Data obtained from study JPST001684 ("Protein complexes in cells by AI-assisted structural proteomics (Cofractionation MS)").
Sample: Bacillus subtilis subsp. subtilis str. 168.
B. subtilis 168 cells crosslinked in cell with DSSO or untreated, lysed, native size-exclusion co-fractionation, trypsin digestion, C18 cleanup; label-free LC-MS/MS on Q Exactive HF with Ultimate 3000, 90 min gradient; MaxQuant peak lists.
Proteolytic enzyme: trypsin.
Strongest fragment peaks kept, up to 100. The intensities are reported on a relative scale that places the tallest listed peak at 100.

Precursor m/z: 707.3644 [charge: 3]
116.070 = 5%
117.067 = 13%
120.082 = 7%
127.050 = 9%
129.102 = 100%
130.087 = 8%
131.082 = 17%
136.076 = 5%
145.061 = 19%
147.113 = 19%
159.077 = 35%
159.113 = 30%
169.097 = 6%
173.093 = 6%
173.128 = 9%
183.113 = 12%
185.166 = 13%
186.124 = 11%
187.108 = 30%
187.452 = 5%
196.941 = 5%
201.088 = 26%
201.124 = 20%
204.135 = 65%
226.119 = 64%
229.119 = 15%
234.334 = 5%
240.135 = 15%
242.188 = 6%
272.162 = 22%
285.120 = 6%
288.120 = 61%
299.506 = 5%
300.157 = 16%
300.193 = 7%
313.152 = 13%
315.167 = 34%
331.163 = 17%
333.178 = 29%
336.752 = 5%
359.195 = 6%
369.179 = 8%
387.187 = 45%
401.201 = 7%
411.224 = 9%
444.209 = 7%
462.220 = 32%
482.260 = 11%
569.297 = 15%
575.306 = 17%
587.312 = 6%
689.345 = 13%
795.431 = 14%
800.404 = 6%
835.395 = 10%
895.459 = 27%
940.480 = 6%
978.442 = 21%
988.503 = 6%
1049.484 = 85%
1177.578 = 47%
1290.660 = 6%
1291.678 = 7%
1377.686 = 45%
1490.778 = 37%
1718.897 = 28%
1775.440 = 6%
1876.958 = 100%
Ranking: {"GSVSAEVISLKAE[Methyl]EMIEEGK": "80%", "GSVSAEVISLKAEE[Methyl]MIEEGK": "10%"}
Source protein: Transaldolase (tal, P19669); Location: 53-72; Taxon: Bacillus subtilis; Neutral mass: 2119.071 Da
Labelled peaks, assuming the first: 117.067 = a2+, 127.050 = b2-H2O+, 129.102 = y1-H2O+, 130.087 = y1-NH3+, 131.082 = internal-SA-CO, 145.061 = b2+, 147.113 = y1+, 159.077 = internal-SA, 173.093 = internal-AE-CO, 173.128 = internal-IS-CO, 183.113 = internal-IS-H2O, 186.124 = y2-H2O+, 187.108 = y2-NH3+, 201.088 = internal-AE, 201.124 = internal-IS, 204.135 = y2+, 226.119 = b3-H2O+, 229.119 = internal-EV, 242.188 = internal-LK, 288.120 = internal-SAE, 300.157 = internal-AEV, 300.193 = internal-VIS, 313.152 = b4-H2O+, 315.167 = y3-H2O+, 331.163 = b4+, 333.178 = y3+, 387.187 = internal-VSAE, 444.209 = y4-H2O+, 462.220 = y4+, 575.306 = y5+, 689.345 = y12++, 795.431 = y14++, 835.395 = y7+, 895.459 = y16++, 978.442 = y8+, 988.503 = y18++, 1049.484 = y9+, 1177.578 = y10+, 1290.660 = y11+, 1377.686 = y12+, 1490.778 = y13+, 1718.897 = y15+, 1876.958 = y17+